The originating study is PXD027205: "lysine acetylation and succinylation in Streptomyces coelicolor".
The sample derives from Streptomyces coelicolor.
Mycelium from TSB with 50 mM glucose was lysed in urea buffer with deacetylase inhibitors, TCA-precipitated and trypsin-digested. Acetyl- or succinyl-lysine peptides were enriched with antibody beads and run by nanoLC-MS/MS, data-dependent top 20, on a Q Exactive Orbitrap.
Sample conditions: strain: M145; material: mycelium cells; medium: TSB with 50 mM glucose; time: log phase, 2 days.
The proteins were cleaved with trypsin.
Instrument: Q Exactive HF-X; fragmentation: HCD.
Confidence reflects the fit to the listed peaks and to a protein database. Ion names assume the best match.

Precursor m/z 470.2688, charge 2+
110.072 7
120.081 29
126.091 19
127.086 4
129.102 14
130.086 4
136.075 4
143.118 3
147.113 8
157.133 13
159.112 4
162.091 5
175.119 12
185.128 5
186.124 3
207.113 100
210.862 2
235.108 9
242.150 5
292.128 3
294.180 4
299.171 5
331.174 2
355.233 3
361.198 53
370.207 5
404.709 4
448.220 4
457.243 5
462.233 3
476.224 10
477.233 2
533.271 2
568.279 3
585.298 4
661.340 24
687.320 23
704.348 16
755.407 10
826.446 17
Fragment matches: y1 +K = 147.11, y2 +F = 294.18, y3 +Y = 457.24, y4 +Q = 585.30, y5 +K[+42.0106] = 755.41, y6 +A = 826.45, b2 +LA = 185.13, b3 +K[+42.0106] = 355.23, b4++ +Q = 242.15, y1-H2O = 129.10, y1-NH3 = 130.09, y4-NH3 = 568.28, a2 = 157.13, int(AK[+42.0106]Q) = 370.21, int(K[+42.0106]QY) = 462.23, int(AK[+42.0106]QY) = 533.27, immonium F = 120.08, immonium K(ac)-NH3 = 126.09, immonium Y = 136.08, immonium K(ac) = 143.12
Best match: LAK[+42.0106]QYFK
ID confidence: very high
Next best: none in contention
PTMs: acetylation on K3
Molecular formula: C46H70N10O11
Monoisotopic mass: 938.5226 Da
Bonds covered: 6 of 6
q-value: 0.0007
Protein match: Aminotransferase (SCO5655, O86744)
Residues: 128-134
Observed mass: 938.523 Da